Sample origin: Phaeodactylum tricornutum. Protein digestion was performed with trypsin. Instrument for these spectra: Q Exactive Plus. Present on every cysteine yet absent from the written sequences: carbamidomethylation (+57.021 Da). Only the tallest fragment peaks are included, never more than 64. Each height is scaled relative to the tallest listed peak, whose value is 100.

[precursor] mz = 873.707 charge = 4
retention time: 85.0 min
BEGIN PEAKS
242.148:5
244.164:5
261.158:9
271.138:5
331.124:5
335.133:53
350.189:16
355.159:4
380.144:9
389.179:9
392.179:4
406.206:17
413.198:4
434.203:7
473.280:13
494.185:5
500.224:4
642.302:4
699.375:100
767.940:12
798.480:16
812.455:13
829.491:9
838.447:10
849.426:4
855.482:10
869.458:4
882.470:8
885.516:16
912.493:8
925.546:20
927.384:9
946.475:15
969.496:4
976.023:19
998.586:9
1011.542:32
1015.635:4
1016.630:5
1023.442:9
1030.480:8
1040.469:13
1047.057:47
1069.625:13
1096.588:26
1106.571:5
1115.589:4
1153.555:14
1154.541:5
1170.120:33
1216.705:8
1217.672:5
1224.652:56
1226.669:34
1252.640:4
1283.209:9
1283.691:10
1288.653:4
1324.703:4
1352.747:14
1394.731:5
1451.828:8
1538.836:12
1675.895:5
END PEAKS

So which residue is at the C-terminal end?
Arginine, i.e. R.

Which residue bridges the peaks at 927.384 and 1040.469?
The spacing of 113.085 matches leucine or isoleucine (L/I), whose residue mass is 113.084.

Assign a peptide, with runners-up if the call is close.
YGNVNTDYILFVAAGAFHSVKPSDLLPELQGR
Certainty: firm, 99%
Lower-ranked matches: none found

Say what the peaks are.
LQ internal at 242.148 | LF internal at 261.158 | GNV internal at 271.138 | NTD internal at 331.124 | b3 at 335.133 | y6^2 at 350.189 | TDY internal at 380.144 | DYI internal at 392.179 | a4 at 406.206 | b4 at 434.203 | y4 at 473.280 | NTDY internal at 494.185 | y6 at 699.375 | y7 at 812.455 | y15^2 at 838.447 | p-17^4 at 869.458 | y8 at 925.546 | b8 at 927.384 | y18^2 at 976.023 | y19^2 at 1011.542 | b9-17 at 1023.442 | b9 at 1040.469 | y20^2 at 1047.057 | y21^2 at 1096.588 | b31^3 at 1106.571 | b10 at 1153.555 | y22^2 at 1170.120 | y23-18^2 at 1217.672 | y11 at 1224.652 | y23^2 at 1226.669 | y24^2 at 1283.209 | y12 at 1352.747 | y13 at 1451.828 | y14 at 1538.836 | y15 at 1675.895

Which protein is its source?
ATP-dependent protease ATPase subunit HslU (PHATR_41790, B5Y4Z9), residues 298 to 329.

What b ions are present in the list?
b3, b4, b8, b9, b10 and b31.

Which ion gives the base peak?
m/z 699.375 is identified as y6, representing the last 6 residues (PELQGR), charge 1+.

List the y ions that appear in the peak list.
y4, y6, y7, y8, y11, y12, y13, y14, y15, y18, y19, y20, y21, y22, y23 and y24.